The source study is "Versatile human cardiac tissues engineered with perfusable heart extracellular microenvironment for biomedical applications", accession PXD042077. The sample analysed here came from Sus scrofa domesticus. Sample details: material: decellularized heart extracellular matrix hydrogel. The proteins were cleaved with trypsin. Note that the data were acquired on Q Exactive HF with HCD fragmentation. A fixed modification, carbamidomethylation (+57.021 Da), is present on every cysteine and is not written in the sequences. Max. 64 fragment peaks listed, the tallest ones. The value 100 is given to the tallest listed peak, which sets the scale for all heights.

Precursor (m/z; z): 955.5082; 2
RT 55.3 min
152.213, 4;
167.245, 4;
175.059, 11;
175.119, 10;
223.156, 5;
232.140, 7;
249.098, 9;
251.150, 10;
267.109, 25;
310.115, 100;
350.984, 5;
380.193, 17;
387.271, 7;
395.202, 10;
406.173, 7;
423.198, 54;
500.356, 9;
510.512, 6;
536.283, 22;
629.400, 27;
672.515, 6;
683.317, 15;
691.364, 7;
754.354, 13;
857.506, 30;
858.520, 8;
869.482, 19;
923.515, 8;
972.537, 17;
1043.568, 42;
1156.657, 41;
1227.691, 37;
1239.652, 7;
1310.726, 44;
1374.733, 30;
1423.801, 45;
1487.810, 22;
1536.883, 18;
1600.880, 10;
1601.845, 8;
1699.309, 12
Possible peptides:
  (carb)-EHLLM(ox)ALADLDELLVR, probability 90%
Modifications: carbamylation on the N-terminus and oxidation on M5
Order taken from the database: L10-D11, L14-V15
Assigned peaks:
152.213, 4 (n/a);
167.245, 4 (n/a);
175.059, 11 (n/a);
175.119, 10 (y1);
223.156, 5 (internal-HL-CO);
232.140, 7 (n/a);
249.098, 9 (n/a);
251.150, 10 (internal-HL);
267.109, 25 (n/a);
310.115, 100 (b2);
350.984, 5 (n/a);
380.193, 17 (n/a);
387.271, 7 (y3);
395.202, 10 (a3);
406.173, 7 (n/a);
423.198, 54 (b3);
500.356, 9 (y4);
510.512, 6 (n/a);
536.283, 22 (b4);
629.400, 27 (y5);
672.515, 6 (n/a);
683.317, 15 (b5);
691.364, 7 (n/a);
754.354, 13 (b6);
857.506, 30 (y7);
858.520, 8 (n/a);
869.482, 19 (y15++);
923.515, 8 (n/a);
972.537, 17 (y8);
1043.568, 42 (y9);
1156.657, 41 (y10);
1227.691, 37 (y11);
1239.652, 7 (n/a);
1310.726, 44 (y12-CH4SO);
1374.733, 30 (y12);
1423.801, 45 (n/a);
1487.810, 22 (y13);
1536.883, 18 (n/a);
1600.880, 10 (n/a);
1601.845, 8 (n/a);
1699.309, 12 (n/a)